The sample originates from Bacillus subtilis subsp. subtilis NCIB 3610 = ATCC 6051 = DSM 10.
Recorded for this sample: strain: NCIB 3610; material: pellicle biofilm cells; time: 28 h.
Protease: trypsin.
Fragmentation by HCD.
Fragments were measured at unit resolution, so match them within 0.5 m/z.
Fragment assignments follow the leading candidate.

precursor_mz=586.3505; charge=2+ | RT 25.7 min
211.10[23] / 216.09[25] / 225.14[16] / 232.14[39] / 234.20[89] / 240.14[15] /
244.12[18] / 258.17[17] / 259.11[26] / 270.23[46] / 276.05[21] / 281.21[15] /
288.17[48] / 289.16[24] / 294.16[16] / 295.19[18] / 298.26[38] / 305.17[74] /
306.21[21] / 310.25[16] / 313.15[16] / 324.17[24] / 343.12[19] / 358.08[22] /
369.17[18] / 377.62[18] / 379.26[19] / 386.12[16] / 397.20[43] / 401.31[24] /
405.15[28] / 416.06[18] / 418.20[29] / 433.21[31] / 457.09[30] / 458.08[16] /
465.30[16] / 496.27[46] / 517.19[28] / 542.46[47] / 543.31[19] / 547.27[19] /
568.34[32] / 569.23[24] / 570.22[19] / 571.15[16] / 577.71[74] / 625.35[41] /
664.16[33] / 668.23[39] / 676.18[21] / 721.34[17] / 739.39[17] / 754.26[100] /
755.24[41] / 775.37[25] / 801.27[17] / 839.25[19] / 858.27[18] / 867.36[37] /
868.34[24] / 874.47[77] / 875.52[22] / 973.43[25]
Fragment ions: 234.20 y2 +SK, 305.17 y3 +A, 418.20 y4 +I, 547.27 y5 +E, 676.18 y6 +E, 775.37 y7 +V, 874.47 y8 +V, 973.43 y9 +V, 298.26 b2 +K(+70.04)V, 397.20 b3 +V, 496.27 b4 +V, 625.35 b5 +E, 754.26 b6 +E, 867.36 b7 +I, 216.09 y2-H2O, 281.21 b2-NH3, 270.23 a2, 369.17 a3, 379.26 b3-H2O or y7-H2O++, 755.24 b6 isotope, 868.34 b7 isotope, 875.52 y8 isotope
Candidate: K(+70.04)VVVEEIASK (0.90)
Modified residues: butyrylation on K1
Elemental formula: C53H94N12O17
Calculated mass: 1170.6860 Da
Matched intensity: 46%
Bond coverage: 8 of 9
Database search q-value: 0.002